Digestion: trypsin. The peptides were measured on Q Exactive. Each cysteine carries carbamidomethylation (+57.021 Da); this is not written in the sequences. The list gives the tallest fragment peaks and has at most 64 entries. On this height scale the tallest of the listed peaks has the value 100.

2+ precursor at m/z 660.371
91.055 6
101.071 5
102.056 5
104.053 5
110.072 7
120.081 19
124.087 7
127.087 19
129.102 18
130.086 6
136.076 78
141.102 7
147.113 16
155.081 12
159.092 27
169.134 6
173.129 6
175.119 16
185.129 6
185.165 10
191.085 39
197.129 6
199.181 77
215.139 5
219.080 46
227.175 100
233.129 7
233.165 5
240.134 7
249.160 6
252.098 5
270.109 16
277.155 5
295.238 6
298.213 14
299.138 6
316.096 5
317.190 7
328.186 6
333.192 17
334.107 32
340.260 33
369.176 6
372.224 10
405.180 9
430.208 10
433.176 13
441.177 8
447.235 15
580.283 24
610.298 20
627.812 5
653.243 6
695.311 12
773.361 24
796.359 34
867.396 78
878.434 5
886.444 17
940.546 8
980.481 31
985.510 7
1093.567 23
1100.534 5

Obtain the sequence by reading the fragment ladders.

The precursor ion (m/z 660.371, charge 2+) has a neutral mass of 1318.727 Da.

y-ion series, C-terminus onward, starting at 19.018 (water plus a proton):
y1 175.119: +156.101 = R
y? 580.283: +405.164 = residues not identified by this step
y? 695.311: +115.028 = D
y? 796.359: +101.048 = T
y? 867.396: +71.037 = A
y? 980.481: +113.085 = L/I
y? 1093.567: +113.086 = L/I
Going from the last y ion to the whole peptide (MH+): 226.17 = maybe L/I + L/I

Starting from a proton (1.007), the b series reads from the N-terminus:
b2 227.175: +226.168 = maybe L/I + L/I
b3 340.260: +113.085 = L/I

From these steps alone: <226.168>LLATD<405.164>R. Any L could be I.

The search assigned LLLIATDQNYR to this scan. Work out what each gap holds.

226.168: LL, 226.168 by calculation
405.164: QNY, 405.165 by calculation
Calculated mass 1318.725 Da; observed 1318.727 Da.

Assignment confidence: 99%
Fragment matches: {"175.119": "y1", "580.283": "y4", "695.311": "y5", "796.359": "y6", "867.396": "y7", "980.481": "y8", "1093.567": "y9", "227.175": "b2", "340.260": "b3", "199.181": "a2", "185.129": "int(IA)", "298.213": "int(LIA)", "101.071": "Q immonium", "136.076": "Y immonium"}
Likely co-fragmented peptide: M(+15.99)ADVIYYNWK (2+), giving y1 147.113, b2 219.080, y2 333.192, b3 334.107, b4 433.176, y3 447.235, y4 610.298, y5 773.361, y6 886.444, y7 985.510, y8 1100.534